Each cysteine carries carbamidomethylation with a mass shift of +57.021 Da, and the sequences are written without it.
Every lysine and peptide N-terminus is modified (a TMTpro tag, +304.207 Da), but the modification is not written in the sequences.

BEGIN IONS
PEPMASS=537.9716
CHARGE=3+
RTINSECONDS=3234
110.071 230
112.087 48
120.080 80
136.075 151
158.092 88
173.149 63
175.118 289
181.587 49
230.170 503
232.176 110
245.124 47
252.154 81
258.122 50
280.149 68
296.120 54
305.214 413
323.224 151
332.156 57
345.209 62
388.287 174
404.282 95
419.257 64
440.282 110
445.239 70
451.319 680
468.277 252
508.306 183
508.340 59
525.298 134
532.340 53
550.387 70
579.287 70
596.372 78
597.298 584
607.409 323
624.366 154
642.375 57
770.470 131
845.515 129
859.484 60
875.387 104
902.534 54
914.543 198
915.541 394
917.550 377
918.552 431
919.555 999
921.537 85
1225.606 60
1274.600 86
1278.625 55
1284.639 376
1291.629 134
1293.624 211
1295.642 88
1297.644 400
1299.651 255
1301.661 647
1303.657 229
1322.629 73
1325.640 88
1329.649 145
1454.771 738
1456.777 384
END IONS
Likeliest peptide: KYDFTSSR
Estimated probability: 90%
Also possible: none in contention
Monoisotopic mass: 1610.8914 Da | Error: +1.0 ppm | Matched intensity: 17% | Protein's organism: Mus musculus | Measured neutral mass: 1610.893 Da | Order taken from the database: Y2-D3, F4-S7
Peak identities:
mz,ion
597.298,y5
305.214,tag ion
175.118,y1
508.306,b3(2+)
136.075,immonium Y
875.387,y7
158.092,y1-17
120.080,immonium F
579.287,y5-18
332.156,y3-17
112.087,immonium R-17
245.124,y2-17

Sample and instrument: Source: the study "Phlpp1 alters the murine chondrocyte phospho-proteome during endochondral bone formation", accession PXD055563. The biological material was derived from Mus musculus. For digestion, trypsin was used. Run on Orbitrap Fusion Lumos.